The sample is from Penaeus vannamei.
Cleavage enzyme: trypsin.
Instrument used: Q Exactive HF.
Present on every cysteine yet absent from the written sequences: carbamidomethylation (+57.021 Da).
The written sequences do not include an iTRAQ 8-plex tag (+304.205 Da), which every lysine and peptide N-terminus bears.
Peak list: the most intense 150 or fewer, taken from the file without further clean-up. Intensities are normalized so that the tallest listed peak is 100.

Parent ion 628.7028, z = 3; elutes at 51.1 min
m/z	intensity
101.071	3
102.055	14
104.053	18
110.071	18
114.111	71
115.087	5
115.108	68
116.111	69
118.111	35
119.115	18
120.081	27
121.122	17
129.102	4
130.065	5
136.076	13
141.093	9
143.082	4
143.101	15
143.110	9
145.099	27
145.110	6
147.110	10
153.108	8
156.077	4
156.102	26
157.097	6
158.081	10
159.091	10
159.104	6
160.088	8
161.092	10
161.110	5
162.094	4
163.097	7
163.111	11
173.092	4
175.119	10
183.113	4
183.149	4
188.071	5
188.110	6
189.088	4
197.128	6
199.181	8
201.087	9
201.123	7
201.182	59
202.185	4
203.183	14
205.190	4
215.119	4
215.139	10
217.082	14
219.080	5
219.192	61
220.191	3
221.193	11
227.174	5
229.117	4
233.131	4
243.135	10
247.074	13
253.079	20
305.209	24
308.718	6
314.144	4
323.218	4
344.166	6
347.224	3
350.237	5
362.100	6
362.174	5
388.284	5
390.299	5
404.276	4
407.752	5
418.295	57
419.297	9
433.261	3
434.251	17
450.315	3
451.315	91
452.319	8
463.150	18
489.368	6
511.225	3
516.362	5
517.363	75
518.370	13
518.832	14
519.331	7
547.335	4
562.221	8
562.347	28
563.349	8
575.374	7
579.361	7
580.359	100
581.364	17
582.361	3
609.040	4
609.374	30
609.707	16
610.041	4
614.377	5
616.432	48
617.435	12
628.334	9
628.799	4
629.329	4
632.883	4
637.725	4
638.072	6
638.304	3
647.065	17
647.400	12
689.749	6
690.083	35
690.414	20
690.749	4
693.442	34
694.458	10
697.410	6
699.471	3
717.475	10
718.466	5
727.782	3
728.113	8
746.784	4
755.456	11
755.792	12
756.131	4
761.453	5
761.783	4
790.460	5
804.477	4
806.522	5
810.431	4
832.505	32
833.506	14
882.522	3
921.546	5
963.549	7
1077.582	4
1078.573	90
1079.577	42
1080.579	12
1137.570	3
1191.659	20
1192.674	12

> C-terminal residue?
Lysine, written K.

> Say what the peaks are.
{"102.055": "E immonium", "104.053": "M immonium", "114.111": "reporter", "115.108": "reporter", "116.111": "reporter", "118.111": "reporter", "119.115": "reporter", "121.122": "reporter", "183.113": "internal VT-H2O", "189.088": "internal TD-CO", "199.181": "internal LI-CO", "201.123": "internal VT", "215.139": "internal IE-CO", "217.082": "internal TD", "219.080": "internal DM-CO", "227.174": "internal LI", "229.117": "internal DL", "243.135": "internal IE", "247.074": "internal DM", "305.209": "cleaved tag", "347.224": "y_3++", "362.100": "internal DMD", "390.299": "a_1", "418.295": "b_1", "419.297": "b_1 isotope", "451.315": "y_1", "452.319": "y_1 isotope", "463.150": "internal TDMD", "489.368": "a_2", "517.363": "b_2", "518.370": "b_2 isotope", "562.347": "y_2-H2O", "563.349": "y_2-H2O isotope", "580.359": "y_2", "581.364": "y_2 isotope", "616.432": "b_3", "617.435": "b_3 isotope", "693.442": "y_3", "699.471": "b_4-H2O", "717.475": "b_4", "806.522": "y_4", "832.505": "b_5", "833.506": "b_5 isotope", "921.546": "y_5", "963.549": "b_6", "1078.573": "b_7", "1079.577": "b_7 isotope", "1080.579": "b_7 2nd isotope", "1191.659": "b_8"}

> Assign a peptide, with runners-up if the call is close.
LVVTDMDLIEK - confident

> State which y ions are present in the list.
y1, y2, y3, y4 and y5.

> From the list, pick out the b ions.
b1, b2, b3, b4, b5, b6, b7 and b8.

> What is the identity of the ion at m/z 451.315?
Identity of m/z 451.315: y_1 - the last residue (K), charge 1+.

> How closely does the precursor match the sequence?
The calculated m/z is 628.7039, so the error is -1.8 ppm.